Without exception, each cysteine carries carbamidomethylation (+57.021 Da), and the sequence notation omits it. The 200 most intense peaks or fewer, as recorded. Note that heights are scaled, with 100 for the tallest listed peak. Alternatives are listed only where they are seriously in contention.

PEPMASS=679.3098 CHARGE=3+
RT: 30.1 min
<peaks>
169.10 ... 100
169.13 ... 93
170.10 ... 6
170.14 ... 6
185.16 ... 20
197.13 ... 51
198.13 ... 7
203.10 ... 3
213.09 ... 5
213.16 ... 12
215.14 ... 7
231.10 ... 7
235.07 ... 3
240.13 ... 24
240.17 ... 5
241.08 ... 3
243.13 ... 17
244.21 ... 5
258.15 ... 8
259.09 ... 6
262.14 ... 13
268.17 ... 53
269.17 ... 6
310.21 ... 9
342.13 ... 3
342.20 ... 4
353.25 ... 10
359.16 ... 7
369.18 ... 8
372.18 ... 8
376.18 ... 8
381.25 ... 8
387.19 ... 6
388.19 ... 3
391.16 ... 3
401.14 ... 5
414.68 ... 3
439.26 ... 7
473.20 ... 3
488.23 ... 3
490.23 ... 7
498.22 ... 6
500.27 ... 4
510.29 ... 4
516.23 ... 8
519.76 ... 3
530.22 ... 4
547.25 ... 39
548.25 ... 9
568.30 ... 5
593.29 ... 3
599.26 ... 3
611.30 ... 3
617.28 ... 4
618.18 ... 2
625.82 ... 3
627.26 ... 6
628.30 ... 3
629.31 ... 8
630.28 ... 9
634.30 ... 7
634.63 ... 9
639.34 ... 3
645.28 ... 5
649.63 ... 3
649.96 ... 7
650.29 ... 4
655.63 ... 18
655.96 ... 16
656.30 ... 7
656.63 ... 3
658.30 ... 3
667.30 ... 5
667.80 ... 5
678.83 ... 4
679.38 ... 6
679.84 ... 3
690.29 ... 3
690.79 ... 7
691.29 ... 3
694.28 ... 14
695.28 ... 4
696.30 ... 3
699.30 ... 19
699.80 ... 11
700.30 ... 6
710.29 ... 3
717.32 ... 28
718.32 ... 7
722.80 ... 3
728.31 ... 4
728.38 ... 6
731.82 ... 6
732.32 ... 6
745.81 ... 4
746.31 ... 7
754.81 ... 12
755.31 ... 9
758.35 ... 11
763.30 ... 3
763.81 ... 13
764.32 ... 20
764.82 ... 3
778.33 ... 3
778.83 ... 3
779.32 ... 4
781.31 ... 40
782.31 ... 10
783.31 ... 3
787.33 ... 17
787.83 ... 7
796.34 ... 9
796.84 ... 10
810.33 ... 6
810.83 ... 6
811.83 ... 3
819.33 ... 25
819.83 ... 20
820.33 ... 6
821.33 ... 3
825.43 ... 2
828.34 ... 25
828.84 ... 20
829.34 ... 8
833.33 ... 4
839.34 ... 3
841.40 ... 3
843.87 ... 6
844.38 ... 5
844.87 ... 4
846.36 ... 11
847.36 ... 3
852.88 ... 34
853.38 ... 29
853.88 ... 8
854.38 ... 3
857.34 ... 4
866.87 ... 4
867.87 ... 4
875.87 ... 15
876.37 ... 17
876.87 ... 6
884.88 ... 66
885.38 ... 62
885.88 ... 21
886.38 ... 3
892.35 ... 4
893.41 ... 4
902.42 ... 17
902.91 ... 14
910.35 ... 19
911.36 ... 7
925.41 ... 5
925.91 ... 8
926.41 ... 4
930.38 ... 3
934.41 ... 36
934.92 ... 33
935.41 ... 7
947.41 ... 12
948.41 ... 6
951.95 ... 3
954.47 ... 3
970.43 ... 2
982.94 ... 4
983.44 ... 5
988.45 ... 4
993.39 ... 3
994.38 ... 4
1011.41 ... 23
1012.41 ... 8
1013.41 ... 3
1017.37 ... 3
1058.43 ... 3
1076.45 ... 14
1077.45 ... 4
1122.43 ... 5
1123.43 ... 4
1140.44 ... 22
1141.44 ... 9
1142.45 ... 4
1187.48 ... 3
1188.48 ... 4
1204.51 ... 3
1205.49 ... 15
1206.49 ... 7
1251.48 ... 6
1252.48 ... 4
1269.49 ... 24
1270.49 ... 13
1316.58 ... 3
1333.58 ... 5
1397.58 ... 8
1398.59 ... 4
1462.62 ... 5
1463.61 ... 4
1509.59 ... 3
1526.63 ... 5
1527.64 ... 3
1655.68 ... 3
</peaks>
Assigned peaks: 169.10 [b2], 169.13 [PV-CO internal], 170.10 [b2+i], 170.14 [PV-CO internal+i], 185.16 [VI-CO internal], 197.13 [PV internal], 198.13 [PV internal+i], 203.10 [ET-CO internal], 213.09 [ET-H2O internal], 213.16 [VI internal], 215.14 [IE-CO internal], 231.10 [ET internal], 235.07 [SM(+15.99) internal], 240.13 [EK-H2O internal], 240.17 [a3], 241.08 [EE-H2O internal], 243.13 [IE internal], 258.15 [EK internal], 259.09 [EE internal], 262.14 [y2], 268.17 [b3], 269.17 [b3+i], 310.21 [PVI internal], 342.20 [VIE internal], 353.25 [a4], 359.16 [y3-NH3], 369.18 [EEK-H2O internal], 372.18 [IEE internal], 376.18 [y3], 381.25 [b4], 387.19 [EEK internal], 388.19 [EEK internal+i], 391.16 [y7^2], 401.14 [GNND internal], 439.26 [PVIE internal], 473.20 [y4-NH3], 488.23 [KEET internal], 490.23 [y4], 500.27 [IEEK internal], 510.29 [b5], 516.23 [EEKE internal], 530.22 [y5-NH3], 547.25 [y5], 548.25 [y5+i], 568.30 [PVIEE internal], 630.28 [y6-CH4SO], 639.34 [b6], 655.63 [y17^3], 655.96 [y17^3+i], 656.30 [y17^3+2i], 656.63 [y17^3+3i], 667.30 [y12-CH4SO^2], 667.80 [y12-CH4SO^2+i], 690.29 [y12-H2O^2], 690.79 [y12-NH3^2], 691.29 [y12-NH3^2+i], 694.28 [y6], 695.28 [y6+i], 699.30 [y12^2], 699.80 [y12^2+i], 700.30 [y12^2+2i], 717.32 [y7-CH4SO], 718.32 [y7-CH4SO+i], 731.82 [y13-CH4SO^2], 732.32 [y13-CH4SO^2+i], 754.81 [y13-H2O^2], 755.31 [y13-H2O^2+i], 763.30 [y7-H2O], 763.81 [y13^2], 764.32 [y13^2+i], 764.82 [y13^2+2i], 781.31 [y7], 782.31 [y7+i], 783.31 [y7+2i], 796.34 [y14-CH4SO^2], 796.84 [y14-CH4SO^2+i], 819.33 [y14-H2O^2], 819.83 [y14-H2O^2+i], 820.33 [y14-H2O^2+2i], 828.34 [y14^2], 828.84 [y14^2+i], 829.34 [y14^2+2i], 846.36 [y8-CH4SO], 847.36 [y8-CH4SO+i], 852.88 [y15-CH4SO^2], 853.38 [y15-CH4SO^2+i], 853.88 [y15-CH4SO^2+2i], 875.87 [y15-H2O^2], 876.37 [y15-H2O^2+i], 876.87 [y15-H2O^2+2i], 884.88 [y15^2], 885.38 [y15^2+i], 885.88 [y15^2+2i], 886.38 [y15^2+3i], 892.35 [y8-H2O], 902.42 [y16-CH4SO^2], 902.91 [y16-CH4SO^2+i], 910.35 [y8], 911.36 [y8+i], 925.41 [y16-H2O^2], 925.91 [y16-NH3^2], 926.41 [y16-NH3^2+i], 934.41 [y16^2], 934.92 [y16^2+i], 935.41 [y16^2+2i], 947.41 [y9-CH4SO], 948.41 [y9-CH4SO+i], 982.94 [y17^2], 983.44 [y17^2+i], 993.39 [y9-H2O], 994.38 [y9-NH3], 1011.41 [y9], 1012.41 [y9+i], 1013.41 [y9+2i], 1076.45 [y10-CH4SO], 1077.45 [y10-CH4SO+i], 1122.43 [y10-H2O], 1123.43 [y10-H2O+i], 1140.44 [y10], 1141.44 [y10+i], 1142.45 [y10+2i], 1205.49 [y11-CH4SO], 1206.49 [y11-CH4SO+i], 1251.48 [y11-H2O], 1252.48 [y11-H2O+i], 1269.49 [y11], 1270.49 [y11+i], 1333.58 [y12-CH4SO], 1397.58 [y12], 1398.59 [y12+i], 1462.62 [y13-CH4SO], 1509.59 [y13-NH3], 1526.63 [y13], 1527.64 [y13+i], 1655.68 [y14]
Possible sequences:
#1 APVIEEKEETESM(+15.99)GNNDK	very high
PTMs: oxidation on M13
Precursor neutral mass: 2034.908 Da

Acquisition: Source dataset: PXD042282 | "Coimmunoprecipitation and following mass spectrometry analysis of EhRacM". Taxon: Entamoeba histolytica HM-1:IMSS. Experimental condition: strain: HM-1:IMSS; material: trophozoites; genotype: empty vector (pEhEx-HA mock); treatment: DSP crosslinking; medium: BIS medium; extract: anti-HA co-immunoprecipitation eluate. Proteolytic enzyme: trypsin. What were the spectra measured on? Orbitrap Fusion Lumos.